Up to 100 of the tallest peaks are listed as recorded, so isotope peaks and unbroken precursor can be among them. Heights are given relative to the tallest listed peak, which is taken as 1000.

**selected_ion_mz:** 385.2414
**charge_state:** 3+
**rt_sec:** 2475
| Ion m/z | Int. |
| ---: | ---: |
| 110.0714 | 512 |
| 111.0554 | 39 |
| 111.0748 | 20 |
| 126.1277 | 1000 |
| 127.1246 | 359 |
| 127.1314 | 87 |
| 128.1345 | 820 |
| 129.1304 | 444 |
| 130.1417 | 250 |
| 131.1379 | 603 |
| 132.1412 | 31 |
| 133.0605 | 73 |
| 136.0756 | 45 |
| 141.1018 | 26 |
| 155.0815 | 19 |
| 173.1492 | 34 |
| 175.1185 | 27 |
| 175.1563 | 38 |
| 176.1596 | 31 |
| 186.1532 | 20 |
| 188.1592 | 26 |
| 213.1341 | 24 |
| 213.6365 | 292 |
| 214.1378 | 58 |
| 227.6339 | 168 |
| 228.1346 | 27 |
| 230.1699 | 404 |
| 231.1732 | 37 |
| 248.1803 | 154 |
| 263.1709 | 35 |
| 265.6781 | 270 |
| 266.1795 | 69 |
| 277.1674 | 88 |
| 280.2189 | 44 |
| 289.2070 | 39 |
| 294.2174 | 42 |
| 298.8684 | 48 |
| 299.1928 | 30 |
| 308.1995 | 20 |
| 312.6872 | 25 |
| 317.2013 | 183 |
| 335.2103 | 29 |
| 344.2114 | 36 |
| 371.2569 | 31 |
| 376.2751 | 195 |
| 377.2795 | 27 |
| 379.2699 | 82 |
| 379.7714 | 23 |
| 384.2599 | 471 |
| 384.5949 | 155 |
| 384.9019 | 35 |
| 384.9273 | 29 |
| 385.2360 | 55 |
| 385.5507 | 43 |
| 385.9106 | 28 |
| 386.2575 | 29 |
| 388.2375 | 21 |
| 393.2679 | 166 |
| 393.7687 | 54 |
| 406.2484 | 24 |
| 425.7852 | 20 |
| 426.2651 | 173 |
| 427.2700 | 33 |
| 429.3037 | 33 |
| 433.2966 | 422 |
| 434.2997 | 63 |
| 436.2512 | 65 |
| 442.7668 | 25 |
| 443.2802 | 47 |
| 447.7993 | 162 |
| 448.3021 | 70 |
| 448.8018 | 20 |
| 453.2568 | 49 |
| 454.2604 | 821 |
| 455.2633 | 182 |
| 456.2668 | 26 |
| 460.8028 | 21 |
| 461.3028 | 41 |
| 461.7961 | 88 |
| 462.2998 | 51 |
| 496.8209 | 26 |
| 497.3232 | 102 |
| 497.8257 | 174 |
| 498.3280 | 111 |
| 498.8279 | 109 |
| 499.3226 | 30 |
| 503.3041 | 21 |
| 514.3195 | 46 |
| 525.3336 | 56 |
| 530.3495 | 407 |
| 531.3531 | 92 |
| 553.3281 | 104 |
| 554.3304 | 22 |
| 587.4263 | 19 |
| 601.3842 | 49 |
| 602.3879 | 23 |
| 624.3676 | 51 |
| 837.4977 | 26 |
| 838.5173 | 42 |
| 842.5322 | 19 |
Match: (tmt)-SHVAPGK(tmt)
Estimated probability: 98%
Competing matches: none in contention
PTMs: a TMT 6/10/11-plex tag on the N-terminus and a TMT 6/10/11-plex tag on K7
Chemical formula: C46[13C]8H90N12[15N]2O13
Calculated monoisotopic mass: 1152.7021 Da
Explained intensity: 69%
Bonds covered: 6 of 6
Protein match: Zinc-alpha-2-glycoprotein (AZGP1, A0A3Q2I8Y6)
Protein positions: 238-244
Observed mass: 1152.702 Da
Termini: one end was not made by the enzyme
Ions assigned: 110.0714 imm. H | 111.0748 imm. H+i | 126.1277 reporter ion | 127.1246 reporter ion | 127.1314 reporter ion | 128.1345 reporter ion | 129.1304 reporter ion | 130.1417 reporter ion | 131.1379 reporter ion | 132.1412 reporter ion+i | 155.0815 int. PG | 227.6339 b2²⁺ | 228.1346 b2²⁺+i | 230.1699 intact tag | 231.1732 intact tag+i | 265.6781 y3²⁺ | 266.1795 y3²⁺+i | 277.1674 b3²⁺ | 289.2070 a1 | 312.6872 b4²⁺ | 317.2013 b1 | 376.2751 y1 | 377.2795 y1+i | 426.2651 a2 | 427.2700 a2+i | 433.2966 y2 | 434.2997 y2+i | 436.2512 b2-H2O | 454.2604 b2 | 455.2633 b2+i | 456.2668 b2+2i | 525.3336 a3 | 530.3495 y3 | 531.3531 y3+i | 553.3281 b3 | 554.3304 b3+i | 601.3842 y4 | 602.3879 y4+i | 624.3676 b4

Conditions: Organism of origin: Equus caballus. Protein cleavage by trypsin. Measured on Q Exactive Plus.